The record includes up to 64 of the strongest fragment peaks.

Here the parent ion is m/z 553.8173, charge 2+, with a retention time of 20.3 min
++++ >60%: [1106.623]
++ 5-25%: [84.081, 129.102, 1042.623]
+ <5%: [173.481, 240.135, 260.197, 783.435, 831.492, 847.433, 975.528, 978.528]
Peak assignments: {"260.197": "y2 +KL", "831.492": "y7", "978.528": "y8 +M(ox)", "847.433": "b7", "975.528": "b8 +K", "783.435": "b7-CH4SO", "1106.623": "parent", "84.081": "immonium K-NH3"}
Rank 1: KM(ox)KDTVQKL
Chance of being right: 90%
Mods: oxidation on M2
Theoretical neutral mass: 1105.6165 Da
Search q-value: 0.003
Protein match: Kinetochore protein Nuf2 (NUF2, Q9BZD4)

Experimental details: The sample originates from Homo sapiens. Experimental condition: run type: fraction series; strain: SK-N-MC expressing HLA-A*02:01; material: cells; health: Ewing sarcoma; treatment: untreated; extract: HLA class I peptides (bb7.2 immunoprecipitation); fraction: 2. There was no protease digestion in this experiment. The mass spectrometer used for acquisition was Orbitrap Fusion.